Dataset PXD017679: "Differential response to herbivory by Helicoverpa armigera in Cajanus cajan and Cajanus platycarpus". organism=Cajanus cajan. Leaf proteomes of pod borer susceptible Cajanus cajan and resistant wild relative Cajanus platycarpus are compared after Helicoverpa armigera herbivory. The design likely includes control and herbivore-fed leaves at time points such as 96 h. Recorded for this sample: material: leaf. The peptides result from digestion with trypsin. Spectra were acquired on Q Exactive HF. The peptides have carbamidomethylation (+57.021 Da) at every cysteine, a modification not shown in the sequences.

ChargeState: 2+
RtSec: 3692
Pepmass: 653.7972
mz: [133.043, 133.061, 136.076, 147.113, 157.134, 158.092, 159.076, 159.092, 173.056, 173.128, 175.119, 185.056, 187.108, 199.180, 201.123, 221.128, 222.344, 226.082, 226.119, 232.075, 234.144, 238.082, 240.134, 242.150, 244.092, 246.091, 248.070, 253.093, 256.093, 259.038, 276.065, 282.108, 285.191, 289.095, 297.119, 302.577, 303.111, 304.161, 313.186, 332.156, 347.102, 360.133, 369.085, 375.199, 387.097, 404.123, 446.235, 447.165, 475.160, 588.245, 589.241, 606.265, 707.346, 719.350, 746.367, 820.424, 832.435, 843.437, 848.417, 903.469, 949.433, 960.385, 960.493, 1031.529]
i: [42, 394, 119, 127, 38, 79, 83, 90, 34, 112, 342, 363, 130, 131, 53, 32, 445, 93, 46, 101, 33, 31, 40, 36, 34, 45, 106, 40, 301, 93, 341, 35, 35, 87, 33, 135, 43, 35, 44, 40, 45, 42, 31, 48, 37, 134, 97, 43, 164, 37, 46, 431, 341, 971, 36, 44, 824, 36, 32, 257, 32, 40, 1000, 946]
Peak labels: imm. C(cam) 133.043 | y1-NH3 158.092 | y1 175.119 | internal CA 232.075 | internal GAI 242.150 | a2 248.070 | b2 276.065 | internal CAG 289.095 | internal CAA 303.111 | y2 304.161 | internal AGAI 313.186 | b3 347.102 | internal CAGA 360.133 | y3 375.199 | b4 404.123 | y4 446.235 | a5 447.165 | b5 475.160 | b6 588.245 | y5-NH3 589.241 | y5 606.265 | y6 719.350 | y7 832.435 | y8 903.469 | y9 960.493 | y10 1031.529
Peptide matches: {"DCAGAILCAAER": "very strong, 99%"}
Elemental formula: C51H87N17O19S2 | Monoisotopic mass: 1305.5806 Da | Share of listed intensity explained: 62% | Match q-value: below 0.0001 | Protein: Isovaleryl-CoA dehydrogenase, mitochondrial (KK1_022114, A0A151TN61) | Protein's organism: Cajanus cajan | Measured neutral mass: 1305.580 Da